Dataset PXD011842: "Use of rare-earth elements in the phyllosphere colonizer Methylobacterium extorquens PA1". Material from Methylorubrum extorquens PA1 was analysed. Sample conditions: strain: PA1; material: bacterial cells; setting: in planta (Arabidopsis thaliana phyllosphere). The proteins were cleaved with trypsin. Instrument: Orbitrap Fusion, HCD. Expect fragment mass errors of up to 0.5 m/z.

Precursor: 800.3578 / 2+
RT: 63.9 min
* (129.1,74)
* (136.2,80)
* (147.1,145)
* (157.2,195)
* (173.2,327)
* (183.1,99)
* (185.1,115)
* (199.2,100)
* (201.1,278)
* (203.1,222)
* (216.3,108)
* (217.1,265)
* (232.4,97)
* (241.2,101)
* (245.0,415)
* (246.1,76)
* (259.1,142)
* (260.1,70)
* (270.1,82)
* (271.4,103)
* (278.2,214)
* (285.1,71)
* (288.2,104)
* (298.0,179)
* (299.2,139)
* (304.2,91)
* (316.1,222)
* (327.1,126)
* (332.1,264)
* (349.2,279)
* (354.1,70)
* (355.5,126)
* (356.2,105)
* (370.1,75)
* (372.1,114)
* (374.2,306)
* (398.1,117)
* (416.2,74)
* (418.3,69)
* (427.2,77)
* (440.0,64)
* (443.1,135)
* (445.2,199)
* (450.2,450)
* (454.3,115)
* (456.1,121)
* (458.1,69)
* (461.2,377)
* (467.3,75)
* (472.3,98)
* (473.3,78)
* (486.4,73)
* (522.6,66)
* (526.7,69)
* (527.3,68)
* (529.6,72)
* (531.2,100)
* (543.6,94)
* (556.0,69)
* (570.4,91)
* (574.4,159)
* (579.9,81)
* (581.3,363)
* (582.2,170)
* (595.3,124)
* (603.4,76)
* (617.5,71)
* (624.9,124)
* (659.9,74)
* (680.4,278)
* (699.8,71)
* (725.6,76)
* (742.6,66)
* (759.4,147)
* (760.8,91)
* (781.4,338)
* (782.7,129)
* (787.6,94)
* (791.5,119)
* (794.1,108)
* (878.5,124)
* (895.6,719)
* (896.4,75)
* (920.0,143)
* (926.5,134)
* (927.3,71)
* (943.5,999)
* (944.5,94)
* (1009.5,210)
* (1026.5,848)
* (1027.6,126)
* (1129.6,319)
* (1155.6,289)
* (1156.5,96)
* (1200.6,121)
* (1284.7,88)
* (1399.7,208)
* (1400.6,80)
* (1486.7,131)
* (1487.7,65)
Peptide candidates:
1) ISDEEMNTVMTAMK, probability 99%
Mods: none | Elemental formula: C64H110N16O25S3 | Theoretical neutral mass: 1598.6990 Da | Precursor mass error: +1.3 ppm
What each peak is:
129.1	y1-H2O
147.1	y1
173.2	a2
183.1	b2-H2O
201.1	b2
278.2	y2
288.2	a3
298.0	b3-H2O
316.1	b3
332.1	y3-NH3
349.2	y3
427.2	b4-H2O
445.2	b4
450.2	y4
574.4	b5
581.3	y5
582.2	y5 iso1
680.4	y6
781.4	y7
791.5	precursor-H2O++
895.6	y8
896.4	y8 iso1
1009.5	y9-NH3
1026.5	y9
1027.6	y9 iso1
1155.6	y10
1156.5	y10 iso1
1284.7	y11
1399.7	y12
1400.6	y12 iso1
1486.7	y13
1487.7	y13 iso1